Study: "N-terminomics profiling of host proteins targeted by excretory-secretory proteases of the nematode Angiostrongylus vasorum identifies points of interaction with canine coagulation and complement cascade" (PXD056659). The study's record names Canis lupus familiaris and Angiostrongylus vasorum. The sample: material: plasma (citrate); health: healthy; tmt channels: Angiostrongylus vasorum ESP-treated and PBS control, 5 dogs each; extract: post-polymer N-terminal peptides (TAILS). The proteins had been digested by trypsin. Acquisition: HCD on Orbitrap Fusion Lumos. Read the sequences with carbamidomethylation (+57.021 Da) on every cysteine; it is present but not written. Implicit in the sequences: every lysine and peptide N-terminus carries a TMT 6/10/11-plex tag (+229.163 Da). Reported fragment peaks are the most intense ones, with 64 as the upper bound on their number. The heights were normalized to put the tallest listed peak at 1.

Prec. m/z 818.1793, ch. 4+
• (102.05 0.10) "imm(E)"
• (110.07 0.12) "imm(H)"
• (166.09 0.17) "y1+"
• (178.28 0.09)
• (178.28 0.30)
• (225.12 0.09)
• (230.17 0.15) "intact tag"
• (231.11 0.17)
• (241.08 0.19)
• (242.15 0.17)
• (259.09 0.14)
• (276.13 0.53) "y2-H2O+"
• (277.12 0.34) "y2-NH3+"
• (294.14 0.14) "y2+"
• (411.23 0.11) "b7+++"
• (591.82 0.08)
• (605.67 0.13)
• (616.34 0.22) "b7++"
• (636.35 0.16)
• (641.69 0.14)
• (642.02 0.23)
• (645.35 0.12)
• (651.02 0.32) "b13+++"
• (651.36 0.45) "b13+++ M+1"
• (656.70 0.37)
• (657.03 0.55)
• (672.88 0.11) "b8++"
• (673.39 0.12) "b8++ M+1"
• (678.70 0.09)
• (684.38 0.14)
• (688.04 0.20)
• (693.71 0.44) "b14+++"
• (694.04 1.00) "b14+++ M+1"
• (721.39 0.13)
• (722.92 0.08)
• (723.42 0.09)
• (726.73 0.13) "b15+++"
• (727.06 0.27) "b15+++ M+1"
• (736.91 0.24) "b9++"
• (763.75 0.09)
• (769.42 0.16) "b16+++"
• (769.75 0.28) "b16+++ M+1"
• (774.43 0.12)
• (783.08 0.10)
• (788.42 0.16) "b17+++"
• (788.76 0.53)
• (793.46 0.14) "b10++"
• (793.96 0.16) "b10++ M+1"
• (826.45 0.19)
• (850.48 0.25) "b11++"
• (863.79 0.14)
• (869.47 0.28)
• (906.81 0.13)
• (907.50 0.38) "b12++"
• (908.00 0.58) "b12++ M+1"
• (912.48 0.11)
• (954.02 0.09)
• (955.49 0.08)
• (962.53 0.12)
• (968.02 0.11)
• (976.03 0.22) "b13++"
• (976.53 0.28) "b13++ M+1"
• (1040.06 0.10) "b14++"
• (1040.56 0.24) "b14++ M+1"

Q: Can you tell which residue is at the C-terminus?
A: That is phenylalanine (F).

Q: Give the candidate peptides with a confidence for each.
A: {"SGFKSHELQLNNHQVQGLEEELQF": "almost certain, 99%"}

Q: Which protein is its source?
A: C4a anaphylatoxin (LOC481722, A0A8P0PB17, Canis lupus), residues 1491 to 1514 (other genes whose proteins hold it: 1).

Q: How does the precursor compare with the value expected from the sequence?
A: Calculated m/z 818.1793 implies an error of 0.0 ppm.

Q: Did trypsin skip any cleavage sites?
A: Yes, 1: after K4.